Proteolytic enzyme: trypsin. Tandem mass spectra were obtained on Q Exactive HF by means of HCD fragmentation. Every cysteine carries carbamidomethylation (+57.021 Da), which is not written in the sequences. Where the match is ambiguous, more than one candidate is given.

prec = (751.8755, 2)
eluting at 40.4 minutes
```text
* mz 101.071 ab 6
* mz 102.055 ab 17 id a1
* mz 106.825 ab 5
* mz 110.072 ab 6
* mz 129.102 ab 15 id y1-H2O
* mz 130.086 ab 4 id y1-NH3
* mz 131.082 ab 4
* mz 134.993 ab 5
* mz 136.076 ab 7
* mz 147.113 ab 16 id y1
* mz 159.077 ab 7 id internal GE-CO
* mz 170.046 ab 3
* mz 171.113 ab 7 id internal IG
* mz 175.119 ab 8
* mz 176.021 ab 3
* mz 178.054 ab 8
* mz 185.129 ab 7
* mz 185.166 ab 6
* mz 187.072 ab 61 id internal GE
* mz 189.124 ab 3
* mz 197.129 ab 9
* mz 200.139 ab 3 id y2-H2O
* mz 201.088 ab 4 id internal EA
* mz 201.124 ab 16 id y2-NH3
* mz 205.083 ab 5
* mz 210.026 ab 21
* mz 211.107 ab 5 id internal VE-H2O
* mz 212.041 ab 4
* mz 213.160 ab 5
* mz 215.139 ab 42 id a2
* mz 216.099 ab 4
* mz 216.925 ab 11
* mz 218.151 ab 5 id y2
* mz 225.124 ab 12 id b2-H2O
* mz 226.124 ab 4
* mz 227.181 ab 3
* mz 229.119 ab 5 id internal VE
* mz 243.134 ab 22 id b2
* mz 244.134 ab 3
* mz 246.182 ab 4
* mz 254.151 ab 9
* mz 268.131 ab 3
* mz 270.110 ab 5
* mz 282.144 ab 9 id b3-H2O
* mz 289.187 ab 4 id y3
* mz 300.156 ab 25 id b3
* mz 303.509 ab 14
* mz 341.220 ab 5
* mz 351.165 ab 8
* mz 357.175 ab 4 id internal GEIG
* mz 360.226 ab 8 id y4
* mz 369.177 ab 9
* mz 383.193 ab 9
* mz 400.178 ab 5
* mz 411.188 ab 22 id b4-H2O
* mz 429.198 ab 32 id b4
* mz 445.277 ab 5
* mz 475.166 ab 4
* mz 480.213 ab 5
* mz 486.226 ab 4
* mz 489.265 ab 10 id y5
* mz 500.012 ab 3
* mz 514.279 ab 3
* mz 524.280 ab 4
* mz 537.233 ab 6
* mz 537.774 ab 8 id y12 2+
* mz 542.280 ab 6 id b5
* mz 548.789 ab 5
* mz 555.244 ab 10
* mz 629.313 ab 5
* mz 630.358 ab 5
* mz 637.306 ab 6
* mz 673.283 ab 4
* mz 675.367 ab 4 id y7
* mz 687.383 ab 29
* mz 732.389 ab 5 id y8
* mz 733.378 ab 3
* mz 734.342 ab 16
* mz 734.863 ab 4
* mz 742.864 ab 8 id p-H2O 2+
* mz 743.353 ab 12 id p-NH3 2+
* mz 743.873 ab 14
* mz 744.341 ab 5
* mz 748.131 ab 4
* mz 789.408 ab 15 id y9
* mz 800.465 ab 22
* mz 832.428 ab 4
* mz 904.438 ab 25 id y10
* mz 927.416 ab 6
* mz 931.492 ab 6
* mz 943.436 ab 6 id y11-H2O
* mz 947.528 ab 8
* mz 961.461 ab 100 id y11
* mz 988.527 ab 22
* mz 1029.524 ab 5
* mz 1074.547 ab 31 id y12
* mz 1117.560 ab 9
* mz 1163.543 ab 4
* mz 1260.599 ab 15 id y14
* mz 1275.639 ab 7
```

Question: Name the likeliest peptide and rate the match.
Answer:
* EIGEIGN[+0.9840]GGSVEAAAK: firm, 99%